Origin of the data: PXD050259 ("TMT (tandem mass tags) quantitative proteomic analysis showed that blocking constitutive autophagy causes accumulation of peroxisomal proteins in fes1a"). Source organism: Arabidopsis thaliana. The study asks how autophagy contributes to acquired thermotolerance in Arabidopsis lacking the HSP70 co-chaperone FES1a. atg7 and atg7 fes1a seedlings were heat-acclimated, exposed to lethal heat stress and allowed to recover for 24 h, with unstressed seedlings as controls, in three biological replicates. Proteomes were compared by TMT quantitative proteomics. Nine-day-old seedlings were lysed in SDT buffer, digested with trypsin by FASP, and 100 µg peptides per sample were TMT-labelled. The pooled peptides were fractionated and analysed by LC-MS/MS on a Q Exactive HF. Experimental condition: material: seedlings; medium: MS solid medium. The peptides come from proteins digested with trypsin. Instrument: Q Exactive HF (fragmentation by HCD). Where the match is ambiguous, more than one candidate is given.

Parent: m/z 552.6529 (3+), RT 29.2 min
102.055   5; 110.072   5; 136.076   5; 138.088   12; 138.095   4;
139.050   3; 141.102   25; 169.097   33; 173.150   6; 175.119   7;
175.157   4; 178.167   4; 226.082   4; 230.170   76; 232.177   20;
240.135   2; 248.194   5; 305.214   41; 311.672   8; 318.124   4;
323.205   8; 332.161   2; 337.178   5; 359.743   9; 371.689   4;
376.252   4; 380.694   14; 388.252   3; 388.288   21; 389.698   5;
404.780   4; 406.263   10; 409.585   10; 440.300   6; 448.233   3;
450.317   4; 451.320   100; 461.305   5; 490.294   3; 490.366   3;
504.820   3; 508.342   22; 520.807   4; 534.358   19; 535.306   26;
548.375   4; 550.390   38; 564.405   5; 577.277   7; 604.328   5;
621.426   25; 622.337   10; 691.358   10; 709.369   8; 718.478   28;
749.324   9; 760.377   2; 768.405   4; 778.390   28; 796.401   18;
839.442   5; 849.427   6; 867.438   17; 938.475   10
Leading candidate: (tmtpro)-TESSSAAPAVK(tmtpro) [99%]
Cleavages seen: 10 of 10
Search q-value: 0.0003
Order taken from the database: none
Peaks accounted for: y1 451.320, y2 550.390, y3 621.426, y4 718.478, y4^2+ 359.743, b1 406.263, b2 535.306, b3 622.337, b4 709.369, b5 796.401, b6 867.438, b7 938.475, b3-18 604.328, b4-18 691.358, b5-18 778.390, b6-18 849.427, a5 768.405, a6 839.442, internal-AP-28 141.102, internal-AP 169.097, internal-AAP 240.135, imm E 102.055, tag ion 305.214